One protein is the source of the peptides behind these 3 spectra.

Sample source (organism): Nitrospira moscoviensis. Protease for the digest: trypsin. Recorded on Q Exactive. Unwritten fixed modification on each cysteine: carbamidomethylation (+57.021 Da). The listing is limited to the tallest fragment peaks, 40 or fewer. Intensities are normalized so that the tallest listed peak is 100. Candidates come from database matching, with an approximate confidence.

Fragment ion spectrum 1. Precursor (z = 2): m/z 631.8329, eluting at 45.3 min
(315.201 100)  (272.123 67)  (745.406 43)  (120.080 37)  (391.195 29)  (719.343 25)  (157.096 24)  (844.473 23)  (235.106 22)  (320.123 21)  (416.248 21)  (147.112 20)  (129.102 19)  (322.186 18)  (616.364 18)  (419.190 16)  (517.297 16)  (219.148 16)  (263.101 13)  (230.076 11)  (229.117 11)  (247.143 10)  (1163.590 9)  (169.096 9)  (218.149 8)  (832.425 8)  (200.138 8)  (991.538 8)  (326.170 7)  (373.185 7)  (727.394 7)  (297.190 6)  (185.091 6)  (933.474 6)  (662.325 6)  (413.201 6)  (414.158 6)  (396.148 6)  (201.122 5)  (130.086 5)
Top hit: VGDFVEVTTPAK
Probability correct: 0.99
Could also be: none
Peak assignments: y1+ 147.112; y2+ 218.149; y3+ 315.201; y4+ 416.248; y5+ 517.297; y6+ 616.364; y7+ 745.406; y8+ 844.473; y9+ 991.538; y11+ 1163.590; b2+ 157.096; b3+ 272.123; b4+ 419.190; y1-NH3+ 130.086; y2-H2O+ 200.138; y2-NH3+ 201.122; y3-H2O+ 297.190; y7-H2O+ 727.394; a2+ 129.102; a4+ 391.195; int(PA) 169.096; int(FV-CO) 219.148; int(VE) 229.117; int(DF-CO) 235.106; int(FV) 247.143; int(DF) 263.101; int(GDF) 320.123; imm F 120.080
Likely interfering peptide: NDTTIGPQDFR, charge 2, m/z 632.30; its peaks: b2+ 230.076; y2+ 322.186; y5+ 662.325; y6+ 719.343; y7+ 832.425; y8+ 933.474

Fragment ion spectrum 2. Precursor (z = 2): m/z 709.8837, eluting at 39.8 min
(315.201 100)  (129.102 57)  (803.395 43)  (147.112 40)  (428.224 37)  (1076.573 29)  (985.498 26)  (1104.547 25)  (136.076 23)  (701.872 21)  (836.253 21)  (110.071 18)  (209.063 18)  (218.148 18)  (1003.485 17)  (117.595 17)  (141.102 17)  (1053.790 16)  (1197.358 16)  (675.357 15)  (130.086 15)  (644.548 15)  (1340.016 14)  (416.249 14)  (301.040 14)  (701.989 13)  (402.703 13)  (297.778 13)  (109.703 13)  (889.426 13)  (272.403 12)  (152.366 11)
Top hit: RVGDFVEVTTPAK
Probability correct: 0.99
Could also be: none
Peak assignments: y1+ 147.112; y2+ 218.148; y3+ 315.201; y4+ 416.249; b4+ 428.224; b7+ 803.395; y1-H2O+ 129.102; y1-NH3+ 130.086; b9-H2O+ 985.498

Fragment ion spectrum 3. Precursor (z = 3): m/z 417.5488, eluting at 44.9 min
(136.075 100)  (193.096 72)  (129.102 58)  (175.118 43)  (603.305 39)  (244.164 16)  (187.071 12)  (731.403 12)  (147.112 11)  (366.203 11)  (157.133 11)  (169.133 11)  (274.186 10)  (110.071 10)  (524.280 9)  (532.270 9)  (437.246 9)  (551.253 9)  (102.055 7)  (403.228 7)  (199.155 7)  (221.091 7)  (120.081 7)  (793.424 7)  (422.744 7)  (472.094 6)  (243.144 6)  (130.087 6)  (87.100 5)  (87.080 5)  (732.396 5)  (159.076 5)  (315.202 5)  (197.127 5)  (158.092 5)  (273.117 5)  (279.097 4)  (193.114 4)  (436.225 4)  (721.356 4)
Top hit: GYDALKAELDR
Probability correct: 0.99
Could also be: none
Peak assignments: y1+ 175.118; y3+ 403.228; y4+ 532.270; y5+ 603.305; y6+ 731.403; y6++ 366.203; y7++ 422.744; b2+ 221.091; y1-NH3+ 158.092; y2-NH3+ 273.117; y3-H2O++ 193.114; a2+ 193.096; int(DA-CO) 159.076; int(DA) 187.071; int(YD) 279.097; imm E 102.055; imm Y 136.075

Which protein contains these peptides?
Transcription elongation factor GreA (greA, A0A0K2GFI0).

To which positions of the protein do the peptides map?
GYDALKAELDR (9-19), RVGDFVEVTTPAK (132-144), VGDFVEVTTPAK (133-144).

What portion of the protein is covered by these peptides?
A total of 24 of 158 residues (15%).